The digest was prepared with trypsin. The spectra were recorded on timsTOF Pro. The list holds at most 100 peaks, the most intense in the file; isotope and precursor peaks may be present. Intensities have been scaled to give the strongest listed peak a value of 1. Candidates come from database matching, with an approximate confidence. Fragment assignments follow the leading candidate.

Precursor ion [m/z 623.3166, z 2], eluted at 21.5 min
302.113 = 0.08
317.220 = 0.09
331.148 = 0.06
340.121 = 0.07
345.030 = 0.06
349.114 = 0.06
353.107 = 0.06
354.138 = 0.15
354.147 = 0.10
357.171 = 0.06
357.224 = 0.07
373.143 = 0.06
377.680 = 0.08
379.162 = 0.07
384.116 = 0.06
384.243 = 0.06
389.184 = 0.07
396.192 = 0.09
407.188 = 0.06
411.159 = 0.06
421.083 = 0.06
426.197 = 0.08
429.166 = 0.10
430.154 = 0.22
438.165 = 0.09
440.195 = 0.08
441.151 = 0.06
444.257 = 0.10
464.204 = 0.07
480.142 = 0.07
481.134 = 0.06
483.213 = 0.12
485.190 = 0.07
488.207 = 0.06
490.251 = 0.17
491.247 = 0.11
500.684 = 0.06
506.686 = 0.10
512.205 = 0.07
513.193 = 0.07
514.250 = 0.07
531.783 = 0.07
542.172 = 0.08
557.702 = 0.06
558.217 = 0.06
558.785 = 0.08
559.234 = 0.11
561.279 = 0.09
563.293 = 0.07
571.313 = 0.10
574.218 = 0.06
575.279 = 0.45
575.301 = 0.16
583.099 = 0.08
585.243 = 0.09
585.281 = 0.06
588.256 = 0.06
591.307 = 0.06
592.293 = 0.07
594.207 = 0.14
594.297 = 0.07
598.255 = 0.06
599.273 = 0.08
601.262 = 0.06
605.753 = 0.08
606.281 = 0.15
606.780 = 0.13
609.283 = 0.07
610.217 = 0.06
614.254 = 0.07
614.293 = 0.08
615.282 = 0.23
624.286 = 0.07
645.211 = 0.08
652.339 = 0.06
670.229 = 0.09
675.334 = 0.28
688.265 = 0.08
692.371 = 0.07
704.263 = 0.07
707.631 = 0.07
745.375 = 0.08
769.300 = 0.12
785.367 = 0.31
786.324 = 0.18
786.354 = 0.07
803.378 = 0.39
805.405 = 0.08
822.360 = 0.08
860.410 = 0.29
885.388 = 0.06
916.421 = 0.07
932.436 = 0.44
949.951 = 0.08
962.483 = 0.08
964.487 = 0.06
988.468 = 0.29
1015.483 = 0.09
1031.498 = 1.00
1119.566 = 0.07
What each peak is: 430.154 int(NADE), 490.251 y4, 561.279 y5, 571.313 b5, 675.334 y6, 785.367 y7-H2O, 786.354 y7-NH3, 803.378 y7, 932.436 y8, 1031.498 y9
Candidates, best first:
  TIVEQNADEVK, near certain, 99%
Mods: none
Formula: C52H88N14O21
Monoisotopic mass: 1244.6248 Da
Intensity explained: 27%
Observed mass: 1244.619 Da